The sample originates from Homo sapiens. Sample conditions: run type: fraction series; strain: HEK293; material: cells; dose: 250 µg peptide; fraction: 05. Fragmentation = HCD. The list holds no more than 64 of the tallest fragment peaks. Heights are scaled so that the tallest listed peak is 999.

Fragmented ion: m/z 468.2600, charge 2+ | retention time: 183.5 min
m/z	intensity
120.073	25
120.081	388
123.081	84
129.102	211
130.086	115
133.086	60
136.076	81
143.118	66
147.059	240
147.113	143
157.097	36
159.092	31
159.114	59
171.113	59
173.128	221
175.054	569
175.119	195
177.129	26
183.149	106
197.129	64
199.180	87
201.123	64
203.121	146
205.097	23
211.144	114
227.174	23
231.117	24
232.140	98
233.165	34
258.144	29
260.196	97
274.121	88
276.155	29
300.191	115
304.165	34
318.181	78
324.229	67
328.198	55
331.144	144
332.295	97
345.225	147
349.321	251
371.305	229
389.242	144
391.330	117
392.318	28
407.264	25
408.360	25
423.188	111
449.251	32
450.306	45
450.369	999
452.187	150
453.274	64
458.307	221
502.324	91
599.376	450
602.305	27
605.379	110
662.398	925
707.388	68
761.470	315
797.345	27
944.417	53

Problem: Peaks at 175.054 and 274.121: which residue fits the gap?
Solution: The residue matching the gap of 99.067 is valine (V), residue mass 99.068.

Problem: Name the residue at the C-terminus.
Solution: Residue: arginine (R).

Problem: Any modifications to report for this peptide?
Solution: Yes, carbamylation on the N-terminus.

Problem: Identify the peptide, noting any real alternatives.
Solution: (carb)-MVGFIIGR, confident

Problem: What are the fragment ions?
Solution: {"175.119": "y1", "232.140": "y2", "345.225": "y3", "458.307": "y4", "605.379": "y5", "662.398": "y6", "761.470": "y7", "175.054": "b1", "274.121": "b2", "331.144": "b3", "328.198": "y3-NH3", "147.059": "a1", "304.165": "VGF internal", "318.181": "GFI internal", "120.081": "Imm-F"}

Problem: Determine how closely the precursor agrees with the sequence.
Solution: Expected m/z 468.2602; deviation -0.4 ppm.